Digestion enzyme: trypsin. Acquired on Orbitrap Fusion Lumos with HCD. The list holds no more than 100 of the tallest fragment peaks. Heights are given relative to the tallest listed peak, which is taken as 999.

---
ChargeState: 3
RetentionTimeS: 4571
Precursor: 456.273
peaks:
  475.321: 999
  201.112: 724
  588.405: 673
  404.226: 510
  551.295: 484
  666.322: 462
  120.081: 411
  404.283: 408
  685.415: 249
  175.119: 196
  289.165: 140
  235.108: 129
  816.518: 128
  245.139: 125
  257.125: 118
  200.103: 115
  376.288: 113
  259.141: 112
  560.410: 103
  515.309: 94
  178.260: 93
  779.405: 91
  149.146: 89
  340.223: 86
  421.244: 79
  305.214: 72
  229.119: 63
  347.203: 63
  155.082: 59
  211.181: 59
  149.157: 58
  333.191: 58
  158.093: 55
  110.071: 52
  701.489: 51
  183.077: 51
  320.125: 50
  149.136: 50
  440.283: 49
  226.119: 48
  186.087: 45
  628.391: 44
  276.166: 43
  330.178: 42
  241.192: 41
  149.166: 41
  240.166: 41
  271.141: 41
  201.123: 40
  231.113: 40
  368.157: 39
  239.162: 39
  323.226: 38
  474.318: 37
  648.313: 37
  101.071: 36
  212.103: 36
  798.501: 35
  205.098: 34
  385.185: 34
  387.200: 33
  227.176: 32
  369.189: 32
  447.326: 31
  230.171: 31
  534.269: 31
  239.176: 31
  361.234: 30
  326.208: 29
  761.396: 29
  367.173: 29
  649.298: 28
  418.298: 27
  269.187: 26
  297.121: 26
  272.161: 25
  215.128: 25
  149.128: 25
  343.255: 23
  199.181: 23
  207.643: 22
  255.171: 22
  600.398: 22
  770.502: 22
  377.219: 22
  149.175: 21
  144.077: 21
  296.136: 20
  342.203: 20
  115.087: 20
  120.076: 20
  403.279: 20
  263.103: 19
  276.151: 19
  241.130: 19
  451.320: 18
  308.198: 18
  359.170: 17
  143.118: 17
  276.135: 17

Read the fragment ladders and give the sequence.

The precursor sits at m/z 456.273 with charge 3+, so the neutral mass is 1365.797 Da.

y ladder, starting at 19.018 for water plus a proton, read from the C-terminus:
y1 175.119: +156.101 = R
y2 276.166: +101.047 = T
y3 347.203: +71.037 = A
y4 404.226: +57.023 = G
y5 551.295: +147.069 = F
y6 666.322: +115.027 = D
y7 779.405: +113.083 = L/I
Subtract the last y ion from the whole peptide (MH+): 587.40 = an unread stretch

Series: b; read from: N-terminus; start: a proton (1.007):
b1 404.283: +403.276 = V with the terminal +304.21
b2 475.321: +71.038 = A
b3 588.405: +113.084 = L/I
b4 701.489: +113.084 = L/I
b5 816.518: +115.029 = D

The matching sequence is (+304.21)-VALLDFGATR, which has a calculated mass of 1365.794 Da. The mass differences alone cannot distinguish L from I.

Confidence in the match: 99%
Peak labels: 175.119 y(1) +R, 276.166 y(2) +T, 347.203 y(3) +A, 404.226 y(4) +G, 551.295 y(5) +F, 276.151 y(5) 2+, 666.322 y(6) +D, 779.405 y(7) +L, 404.283 b(1) +(+304.21)-V, 475.321 b(2) +A, 588.405 b(3) +L, 701.489 b(4) +L, 816.518 b(5) +D, 158.093 y(1)-NH3, 259.141 y(2)-NH3, 330.178 y(3)-NH3, 387.200 y(4)-NH3, 534.269 y(5)-NH3, 648.313 y(6)-H2O, 649.298 y(6)-NH3, 761.396 y(7)-H2O, 798.501 b(5)-H2O, 376.288 a(1), 447.326 a(2), 560.410 a(3), 199.181 int LL-CO, 201.123 int LD-CO, 205.098 int FG, 227.176 int LL, 229.119 int LD, 235.108 int DF-CO, 263.103 int DF, 276.135 int FGA, 320.125 int DFG, 342.203 int LLD, 120.081 Imm-F, 305.214 tag ion